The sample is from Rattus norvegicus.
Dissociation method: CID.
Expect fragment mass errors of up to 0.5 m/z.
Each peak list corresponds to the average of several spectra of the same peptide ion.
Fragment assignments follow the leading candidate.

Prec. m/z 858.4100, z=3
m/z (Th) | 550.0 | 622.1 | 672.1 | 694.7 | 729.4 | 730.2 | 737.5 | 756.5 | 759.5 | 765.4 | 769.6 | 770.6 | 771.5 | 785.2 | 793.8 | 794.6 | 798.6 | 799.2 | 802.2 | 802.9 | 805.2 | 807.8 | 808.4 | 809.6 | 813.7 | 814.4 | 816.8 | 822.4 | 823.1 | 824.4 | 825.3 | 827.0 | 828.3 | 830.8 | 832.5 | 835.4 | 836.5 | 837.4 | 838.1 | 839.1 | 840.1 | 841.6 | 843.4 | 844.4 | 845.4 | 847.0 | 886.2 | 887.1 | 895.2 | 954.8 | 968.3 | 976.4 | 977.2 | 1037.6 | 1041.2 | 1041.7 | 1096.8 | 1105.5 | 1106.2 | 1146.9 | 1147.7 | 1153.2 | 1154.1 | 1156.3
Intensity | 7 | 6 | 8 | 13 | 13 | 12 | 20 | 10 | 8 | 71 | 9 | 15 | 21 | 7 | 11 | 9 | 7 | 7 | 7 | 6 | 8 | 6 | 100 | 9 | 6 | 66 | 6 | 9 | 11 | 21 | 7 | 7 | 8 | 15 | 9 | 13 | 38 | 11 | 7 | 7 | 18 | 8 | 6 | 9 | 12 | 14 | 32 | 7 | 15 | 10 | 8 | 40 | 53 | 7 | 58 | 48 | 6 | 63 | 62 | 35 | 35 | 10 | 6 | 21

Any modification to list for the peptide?
No, none.

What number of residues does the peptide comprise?
The peptide has 21 residues.

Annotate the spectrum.
mz,ion
622.1,y5
886.2,y7
672.1,b11++
729.4,b12++
793.8,b13++
844.4,b14++
895.2,b15++
976.4,b16++
1041.2,b17++
694.7,b17+++
1105.5,b18++
737.5,b18+++
1156.3,b19++
814.4,b20+++
835.4,b14-H2O++
887.1,y7 M+1

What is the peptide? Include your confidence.
HRPLPLLDRPFDETTYEETED
Posterior probability: 0.99

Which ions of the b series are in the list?
b11, b12, b13, b14, b15, b16, b17, b18, b19 and b20.